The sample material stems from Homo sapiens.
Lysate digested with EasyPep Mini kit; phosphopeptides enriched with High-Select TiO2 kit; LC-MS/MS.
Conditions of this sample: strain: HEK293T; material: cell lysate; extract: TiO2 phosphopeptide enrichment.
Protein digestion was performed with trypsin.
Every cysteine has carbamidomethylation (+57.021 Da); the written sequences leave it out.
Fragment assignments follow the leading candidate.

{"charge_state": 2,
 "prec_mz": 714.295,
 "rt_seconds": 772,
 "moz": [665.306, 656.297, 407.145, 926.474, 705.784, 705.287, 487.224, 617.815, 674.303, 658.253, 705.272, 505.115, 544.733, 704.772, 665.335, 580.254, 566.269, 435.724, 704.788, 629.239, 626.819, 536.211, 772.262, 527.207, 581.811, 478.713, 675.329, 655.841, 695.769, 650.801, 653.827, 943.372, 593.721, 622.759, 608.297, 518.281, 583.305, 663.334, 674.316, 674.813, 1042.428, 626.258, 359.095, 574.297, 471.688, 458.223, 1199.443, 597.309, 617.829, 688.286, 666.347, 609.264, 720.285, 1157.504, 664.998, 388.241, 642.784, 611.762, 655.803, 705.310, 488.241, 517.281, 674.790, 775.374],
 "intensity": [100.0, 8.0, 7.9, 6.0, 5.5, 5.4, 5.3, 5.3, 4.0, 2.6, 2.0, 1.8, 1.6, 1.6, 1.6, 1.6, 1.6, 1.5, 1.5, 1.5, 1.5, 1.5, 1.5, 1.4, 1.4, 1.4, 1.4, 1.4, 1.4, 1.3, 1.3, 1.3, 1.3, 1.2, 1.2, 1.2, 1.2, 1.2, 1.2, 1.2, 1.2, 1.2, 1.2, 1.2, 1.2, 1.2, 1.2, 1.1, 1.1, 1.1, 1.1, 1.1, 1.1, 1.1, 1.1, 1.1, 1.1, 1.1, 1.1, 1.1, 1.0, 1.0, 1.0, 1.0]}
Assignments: precursor-H3PO4(2+) 665.306 | precursor-NH3(2+) 705.784 | precursor-H2O(2+) 705.287 | y8-H3PO4(2+) 487.224 | y9-H3PO4(2+) 544.733 | y10-H3PO4(2+) 580.254 | y10(2+) 629.239 | y8(2+) 536.211 | y8-H2O(2+) 527.207 | y9(2+) 593.721 | y7(2+) 471.688 | y3 388.241 | y4 517.281 | y6 775.374
Possible sequences: {"LGADES[+79.9663]EEEGRR": 0.99}
Mods: phosphorylation on S6 | Molecular formula: C52H87N18O27P | Calculated mass: 1426.5726 Da | Explained intensity: 59% | Bond coverage: 7 of 11 | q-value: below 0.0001 | Taxon: Homo sapiens | Residues the ladder does not order: L1-G2, G10-R12